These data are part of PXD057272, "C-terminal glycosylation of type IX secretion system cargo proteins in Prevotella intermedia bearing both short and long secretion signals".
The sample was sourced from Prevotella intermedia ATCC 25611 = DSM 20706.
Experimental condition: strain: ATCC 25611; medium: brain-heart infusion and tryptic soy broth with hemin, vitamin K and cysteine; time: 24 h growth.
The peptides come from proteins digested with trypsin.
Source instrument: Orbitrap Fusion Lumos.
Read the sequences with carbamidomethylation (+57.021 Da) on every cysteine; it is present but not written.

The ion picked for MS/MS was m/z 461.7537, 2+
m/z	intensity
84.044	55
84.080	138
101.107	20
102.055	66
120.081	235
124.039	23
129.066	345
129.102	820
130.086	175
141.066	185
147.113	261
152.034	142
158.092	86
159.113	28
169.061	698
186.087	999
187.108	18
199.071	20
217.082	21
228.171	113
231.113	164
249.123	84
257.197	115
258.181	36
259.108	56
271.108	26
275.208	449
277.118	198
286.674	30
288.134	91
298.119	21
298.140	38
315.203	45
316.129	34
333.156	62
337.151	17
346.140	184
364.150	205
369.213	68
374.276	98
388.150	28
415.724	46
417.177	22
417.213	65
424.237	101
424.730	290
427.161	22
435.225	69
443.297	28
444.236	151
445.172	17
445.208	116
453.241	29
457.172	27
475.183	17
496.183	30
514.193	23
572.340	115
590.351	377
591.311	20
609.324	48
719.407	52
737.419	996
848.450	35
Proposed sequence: GQFESVKK (0.98)
Modifications: none | Molecular formula: C41H67N11O13 | Cleavages seen: 5 of 7 | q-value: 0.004 | Measured neutral mass: 921.493 Da
Interpreted peaks: y1 = 147.113, y2 = 275.208, y3 = 374.276, y5 = 590.351, y6 = 737.419, y6^2 = 369.213, b2 = 186.087, b3 = 333.156, y1-H2O = 129.102, y1-NH3 = 130.086, y2-H2O = 257.197, y2-NH3 = 258.181, y4-H2O = 443.297, y5-H2O = 572.340, y5-H2O^2 = 286.674, y6-H2O = 719.407, y7-NH3 = 848.450, y7-H2O^2 = 424.237, y7-NH3^2 = 424.730, b2-NH3 = 169.061, b3-NH3 = 316.129, b4-NH3 = 445.172, a2 = 158.092, parent-NH3^2 = 453.241, internal SV-CO = 159.113, internal SV = 187.108, internal ES-H2O = 199.071, internal ES = 217.082, internal VK = 228.171, internal FE-CO = 249.123, internal FE-H2O = 259.108, internal FE = 277.118, internal SVK = 315.203, internal FES-H2O = 346.140, internal FES = 364.150, Imm-E-H2O = 84.044, Imm-K-NH3 = 84.080, Imm-K = 101.107, Imm-E = 102.055, Imm-F = 120.081